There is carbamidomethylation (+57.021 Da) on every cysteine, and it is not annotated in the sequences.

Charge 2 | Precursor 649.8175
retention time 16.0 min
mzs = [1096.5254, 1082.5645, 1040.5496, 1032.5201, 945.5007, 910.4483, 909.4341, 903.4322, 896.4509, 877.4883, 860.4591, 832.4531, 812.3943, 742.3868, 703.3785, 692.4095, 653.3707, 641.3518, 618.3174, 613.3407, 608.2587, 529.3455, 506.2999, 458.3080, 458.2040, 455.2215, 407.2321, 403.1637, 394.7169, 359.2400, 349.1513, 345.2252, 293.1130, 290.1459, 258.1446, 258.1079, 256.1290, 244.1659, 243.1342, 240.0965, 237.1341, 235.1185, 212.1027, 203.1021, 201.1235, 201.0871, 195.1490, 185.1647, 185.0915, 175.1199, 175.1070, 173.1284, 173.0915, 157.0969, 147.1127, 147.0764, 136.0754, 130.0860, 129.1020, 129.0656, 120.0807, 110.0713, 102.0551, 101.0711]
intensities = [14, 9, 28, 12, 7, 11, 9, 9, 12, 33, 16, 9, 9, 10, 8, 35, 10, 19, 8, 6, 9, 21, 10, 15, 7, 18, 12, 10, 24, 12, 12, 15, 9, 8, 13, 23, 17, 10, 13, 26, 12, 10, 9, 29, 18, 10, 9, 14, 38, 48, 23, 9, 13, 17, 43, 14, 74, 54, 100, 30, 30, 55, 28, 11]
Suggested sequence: EQYGQYALAVR at M+1
Assignment confidence: very likely
Modified residues: none
Backbone bonds with an ion: 7 of 10
Protein match: Desmoglein-1 (DSG1, Q02413)
Residues: 228-238
Taxon: Homo sapiens
Neutral mass: 1297.620 Da (M+1 peak)
Residues whose order the peaks leave open: E1-Q2, G4-Q5, A9-V10
Marked peaks: 101.0711 imm. Q, 102.0551 a1, 136.0754 imm. Y, 175.1199 y1, 240.0965 b2-H2O, 258.1079 b2, 345.2252 y3, 349.1513 int(QYG), 403.1637 b3-H2O, 458.3080 y4, 529.3455 y5, 692.4095 y6, 860.4591 y8-NH3, 877.4883 y8, 1040.5496 y9
Likely co-fragmented peptide: TTAENEFVM[Oxidation]LK, 2+, precursor 649.82. Ions: 147.1127 y1, 203.1021 b2, 407.2321 y3, 506.2999 y4, 653.3707 y5, 896.4509 y7

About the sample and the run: The analysed material came from Homo sapiens. Targeted quantitative mass spectrometry of ERK phospho-forms (unphosphorylated, mono- and doubly phosphorylated peptides) on a Q Exactive. Digest: trypsin. Note that fragmentation was by HCD.